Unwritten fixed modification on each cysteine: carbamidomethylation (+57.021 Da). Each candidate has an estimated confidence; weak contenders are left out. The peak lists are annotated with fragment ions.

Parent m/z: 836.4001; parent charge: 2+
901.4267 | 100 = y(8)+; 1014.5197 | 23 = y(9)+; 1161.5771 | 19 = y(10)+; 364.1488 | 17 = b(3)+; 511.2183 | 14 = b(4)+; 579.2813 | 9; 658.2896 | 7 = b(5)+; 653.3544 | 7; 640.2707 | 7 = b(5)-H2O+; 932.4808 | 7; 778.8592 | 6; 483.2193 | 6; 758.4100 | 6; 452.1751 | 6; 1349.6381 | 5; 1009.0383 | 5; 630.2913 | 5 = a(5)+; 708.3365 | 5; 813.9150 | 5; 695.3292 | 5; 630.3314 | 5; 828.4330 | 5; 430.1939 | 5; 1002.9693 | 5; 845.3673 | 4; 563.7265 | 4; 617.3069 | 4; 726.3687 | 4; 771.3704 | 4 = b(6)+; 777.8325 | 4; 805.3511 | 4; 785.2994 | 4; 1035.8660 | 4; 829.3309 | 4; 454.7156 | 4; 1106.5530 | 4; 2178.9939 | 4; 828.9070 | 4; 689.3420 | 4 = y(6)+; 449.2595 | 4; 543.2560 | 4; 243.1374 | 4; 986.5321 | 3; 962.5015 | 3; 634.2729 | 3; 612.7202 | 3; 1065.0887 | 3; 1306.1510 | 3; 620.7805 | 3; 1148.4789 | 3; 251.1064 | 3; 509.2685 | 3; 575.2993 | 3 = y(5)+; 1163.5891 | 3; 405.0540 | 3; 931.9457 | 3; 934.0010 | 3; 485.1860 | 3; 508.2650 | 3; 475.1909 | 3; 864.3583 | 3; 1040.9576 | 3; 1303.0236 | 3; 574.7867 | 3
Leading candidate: SFEFFLPDNEEGLK (probable)
Modifications: none
Mass error: +1.7 ppm
Explained intensity: 48%
Species: Mus musculus
Residues whose order the peaks leave open: S1-E3, P7-D8, E10-K14

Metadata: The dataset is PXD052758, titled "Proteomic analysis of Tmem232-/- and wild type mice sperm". Material from Mus musculus was analysed. Sample conditions: material: sperm from caudal epididymis; time: 8 weeks old; multiplexed genotypes: Tmem232 knockout and wild type. The digesting enzyme was trypsin. For these measurements the instrument was timsTOF Pro. Charge deconvolution was applied to those fragments whose charge was readable.